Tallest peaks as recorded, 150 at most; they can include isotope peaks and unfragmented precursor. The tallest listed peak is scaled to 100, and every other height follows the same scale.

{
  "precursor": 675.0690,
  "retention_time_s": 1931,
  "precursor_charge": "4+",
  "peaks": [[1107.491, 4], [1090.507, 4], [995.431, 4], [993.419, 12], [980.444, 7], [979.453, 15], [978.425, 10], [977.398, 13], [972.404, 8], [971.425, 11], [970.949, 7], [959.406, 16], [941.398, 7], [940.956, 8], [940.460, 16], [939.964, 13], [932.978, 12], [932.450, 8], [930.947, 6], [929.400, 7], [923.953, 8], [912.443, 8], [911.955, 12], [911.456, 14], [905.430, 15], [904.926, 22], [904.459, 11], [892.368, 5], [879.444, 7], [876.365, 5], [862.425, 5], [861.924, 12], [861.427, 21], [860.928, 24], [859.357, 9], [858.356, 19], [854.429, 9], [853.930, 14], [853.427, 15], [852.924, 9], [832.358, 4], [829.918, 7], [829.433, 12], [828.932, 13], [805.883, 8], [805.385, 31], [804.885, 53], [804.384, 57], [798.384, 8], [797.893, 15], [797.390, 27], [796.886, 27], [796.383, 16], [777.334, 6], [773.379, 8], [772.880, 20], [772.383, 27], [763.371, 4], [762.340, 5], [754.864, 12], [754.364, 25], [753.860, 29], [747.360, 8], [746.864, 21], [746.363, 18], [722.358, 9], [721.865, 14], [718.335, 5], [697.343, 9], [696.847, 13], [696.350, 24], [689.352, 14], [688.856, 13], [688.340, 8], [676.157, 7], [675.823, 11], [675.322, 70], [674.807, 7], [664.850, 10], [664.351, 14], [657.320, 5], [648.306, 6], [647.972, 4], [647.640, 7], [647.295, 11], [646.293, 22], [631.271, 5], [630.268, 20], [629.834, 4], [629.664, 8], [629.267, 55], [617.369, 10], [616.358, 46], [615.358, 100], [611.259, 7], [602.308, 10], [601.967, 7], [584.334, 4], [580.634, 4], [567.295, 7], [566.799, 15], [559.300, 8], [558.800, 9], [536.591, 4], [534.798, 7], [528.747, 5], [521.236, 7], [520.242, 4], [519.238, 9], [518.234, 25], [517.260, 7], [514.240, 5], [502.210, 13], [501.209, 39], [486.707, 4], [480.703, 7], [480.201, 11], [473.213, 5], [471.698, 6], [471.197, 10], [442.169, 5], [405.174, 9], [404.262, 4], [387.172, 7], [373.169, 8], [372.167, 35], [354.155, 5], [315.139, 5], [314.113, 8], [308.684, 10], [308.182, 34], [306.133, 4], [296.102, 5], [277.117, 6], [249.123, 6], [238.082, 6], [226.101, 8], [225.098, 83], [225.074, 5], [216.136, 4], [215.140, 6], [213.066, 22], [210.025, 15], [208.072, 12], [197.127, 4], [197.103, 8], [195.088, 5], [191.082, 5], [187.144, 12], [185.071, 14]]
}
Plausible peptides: {"SHFEQW[Trp->Kynurenin]GTLTDC[Carbamidomethyl]VVM[Oxidation]RDPNTKR": "probable"}
Modified residues: oxidation to kynurenine on W6, carbamidomethylation on C12 and oxidation on M15; Intensity explained: 57%; Cleavages seen: 14 of 21; Residues the ladder does not order: S1-H2, C12-V13, M15-D17, P18-N19, T20-R22
Peak identities: 615.358 [y5+] | 225.098 [b2+] | 804.384 [y13++] | 629.267 [b5+] | 804.885 [y13++ 13C] | 616.358 [y5+ 13C] | 501.209 [b4+] | 372.167 [b3+] | 308.182 [y5++] | 805.385 [y13++ 13C2] | 753.860 [y12++] | 772.383 [y13-CH4SO++] | 754.364 [y12++ 13C] | 696.350 [y11++] | 860.928 [y14++] | 861.427 [y14++ 13C] | 630.268 [b5+ 13C] | 772.880 [y13-CH4SO++ 13C] | 858.356 [b7-H2O+] | 940.460 [y16++ 13C] | 959.406 [b8-H2O+] | 566.799 [y9++] | 721.865 [y12-CH4SO++] | 664.351 [y11-CH4SO++] | 911.456 [y15++] | 502.210 [b4+ 13C] | 939.964 [y16++] | 696.847 [y11++ 13C] | 828.932 [y14-CH4SO++] | 829.433 [y14-CH4SO++ 13C] | 754.864 [y12++ 13C2] | 861.924 [y14++ 13C2] | 911.955 [y15++ 13C] | 187.144 [internal-TL-CO] | 480.201 [b8-H2O++] | 664.850 [y11-CH4SO++ 13C] | 308.684 [y5++ 13C] | 405.174 [internal-FEQ] | 859.357 [b7-H2O+ 13C] | 697.343 [y11++ 13C2] | 373.169 [b3+ 13C] | 773.379 [y13-CH4SO++ 13C2] | 197.103 [a2+] | 805.883 [y13++ 13C3] | 226.101 [b2+ 13C] | 940.956 [y16++ 13C2] | 534.798 [y9-CH4SO++] | 480.703 [b8-H2O++ 13C] | 517.260 [y8++] | 611.259 [b5-H2O+] | 277.117 [internal-FE] | 249.123 [internal-FE-CO] | 215.140 [internal-TL] | 473.213 [a4+] | 876.365 [b7+] | 354.155 [b3-H2O+] | 315.139 [b5++] | 862.425 [y14++ 13C3] | 631.271 [b5+ 13C2] | 404.262 [y3+] | 306.133 [b5-H2O++] | 536.591 [y13+++] | 197.127 [internal-TL-H2O]

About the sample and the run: This one is from Homo sapiens. The digestion used trypsin.